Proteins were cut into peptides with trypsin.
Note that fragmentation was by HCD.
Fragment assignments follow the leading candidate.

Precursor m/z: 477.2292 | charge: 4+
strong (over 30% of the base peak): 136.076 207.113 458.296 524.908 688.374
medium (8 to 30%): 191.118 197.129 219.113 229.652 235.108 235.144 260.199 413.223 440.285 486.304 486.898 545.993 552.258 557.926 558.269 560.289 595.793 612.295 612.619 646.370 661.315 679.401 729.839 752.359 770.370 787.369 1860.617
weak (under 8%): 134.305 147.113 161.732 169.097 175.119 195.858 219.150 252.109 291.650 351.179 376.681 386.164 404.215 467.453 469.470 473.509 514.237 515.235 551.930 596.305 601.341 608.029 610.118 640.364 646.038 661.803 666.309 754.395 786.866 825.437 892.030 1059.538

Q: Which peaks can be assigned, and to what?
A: 136.076 Imm-Y, 207.113 a2, 688.374 y6, 524.908 y13³⁺, 661.315 y11²⁺, 486.898 y12³⁺, 729.839 y12²⁺, 413.223 y7²⁺, 235.144 y4-H2O²⁺, 557.926 y14³⁺, 595.793 y10²⁺, 235.108 b2, 612.295 y15³⁺, 787.369 y13²⁺ isotope, 147.113 y1, 1059.538 y9, 252.109 int. NH, 786.866 y13²⁺, 825.437 y7, 351.179 int. VNH, 601.341 y5, 404.215 y7-H2O²⁺

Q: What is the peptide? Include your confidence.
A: AYVNHMMSFHSNRPSK [very strong]

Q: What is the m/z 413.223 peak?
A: Identity of m/z 413.223: y7²⁺ - the last 7 residues (HSNRPSK), charge 2+.